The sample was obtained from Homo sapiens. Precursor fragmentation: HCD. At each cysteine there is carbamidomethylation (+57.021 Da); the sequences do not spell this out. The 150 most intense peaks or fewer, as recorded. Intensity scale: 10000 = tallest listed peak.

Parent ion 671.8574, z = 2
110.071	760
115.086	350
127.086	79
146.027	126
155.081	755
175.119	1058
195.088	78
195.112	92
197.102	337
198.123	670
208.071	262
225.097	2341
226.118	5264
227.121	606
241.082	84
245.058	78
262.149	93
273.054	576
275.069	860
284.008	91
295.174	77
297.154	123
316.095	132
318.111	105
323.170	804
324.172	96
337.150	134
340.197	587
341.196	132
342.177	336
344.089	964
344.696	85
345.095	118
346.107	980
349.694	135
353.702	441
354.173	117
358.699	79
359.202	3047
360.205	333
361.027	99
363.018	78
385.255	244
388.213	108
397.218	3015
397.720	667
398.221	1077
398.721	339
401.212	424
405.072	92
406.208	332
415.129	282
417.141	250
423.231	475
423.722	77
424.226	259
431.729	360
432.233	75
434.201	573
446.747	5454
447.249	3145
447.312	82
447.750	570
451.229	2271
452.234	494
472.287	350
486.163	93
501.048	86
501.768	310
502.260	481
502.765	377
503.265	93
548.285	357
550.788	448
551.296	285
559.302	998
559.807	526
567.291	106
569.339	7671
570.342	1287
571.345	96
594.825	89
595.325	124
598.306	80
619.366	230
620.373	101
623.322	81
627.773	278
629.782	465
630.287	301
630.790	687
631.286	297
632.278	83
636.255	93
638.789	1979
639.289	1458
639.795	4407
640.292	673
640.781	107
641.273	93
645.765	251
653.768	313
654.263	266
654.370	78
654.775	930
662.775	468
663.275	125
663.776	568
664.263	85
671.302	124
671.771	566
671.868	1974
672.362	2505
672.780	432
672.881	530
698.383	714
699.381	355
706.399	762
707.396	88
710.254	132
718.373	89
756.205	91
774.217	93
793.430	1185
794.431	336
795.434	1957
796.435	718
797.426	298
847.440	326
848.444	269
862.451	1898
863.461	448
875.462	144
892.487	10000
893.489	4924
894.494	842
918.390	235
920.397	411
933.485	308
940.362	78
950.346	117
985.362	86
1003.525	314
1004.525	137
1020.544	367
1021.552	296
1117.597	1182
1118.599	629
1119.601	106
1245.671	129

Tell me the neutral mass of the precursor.
1341.700 Da, found by subtracting 1.00728 from the m/z and multiplying the difference by 2.

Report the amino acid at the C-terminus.
Arginine (R).

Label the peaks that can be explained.
m/z 175.12: y1 +R
m/z 401.21: y3 +PE
m/z 502.26: y4 +T
m/z 698.38: y6 +PV
m/z 349.69: y6(2+)
m/z 795.43: y7 +P
m/z 892.49: y8 +P
m/z 446.75: y8(2+)
m/z 1020.54: y9 +Q
m/z 1117.60: y10 +P
m/z 559.30: y10(2+)
m/z 594.83: y11(2+) +A
m/z 155.08: b2 +PG
m/z 226.12: b3 +A
m/z 323.17: b4 +P
m/z 451.23: b5 +Q
m/z 548.29: b6 +P
m/z 875.46: y8-17
m/z 1003.53: y9-17
m/z 501.77: y9-18(2+)
m/z 550.79: y10-17(2+)
m/z 434.20: b5-17
m/z 127.09: a2
m/z 198.12: a3
m/z 295.17: a4
m/z 423.23: a5
m/z 195.11: int PP
m/z 297.15: int APQ
m/z 354.17: int GAPQ
m/z 227.12: b3 M+1
m/z 324.17: b4 M+1
m/z 447.25: y8(2+) M+1
m/z 447.75: y8(2+) M+2
m/z 452.23: b5 M+1
m/z 503.27: y4 M+1
m/z 559.81: y10(2+) M+1
m/z 595.33: y11(2+) M+1
m/z 699.38: y6 M+1
m/z 796.44: y7 M+1
m/z 893.49: y8 M+1
m/z 894.49: y8 M+2
m/z 1004.53: y9-17 M+1
m/z 1021.55: y9 M+1
m/z 1118.60: y10 M+1
m/z 1119.60: y10 M+2

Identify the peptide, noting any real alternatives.
PGAPQPPPVTPER
Probability correct: 0.99

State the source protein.
von Willebrand factor C and EGF domain-containing protein (VWCE, Q96DN2), residues 862 to 874.

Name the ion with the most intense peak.
The signal at m/z 892.487 is annotated y8: the last 8 residues (PPPVTPER), charge 1+.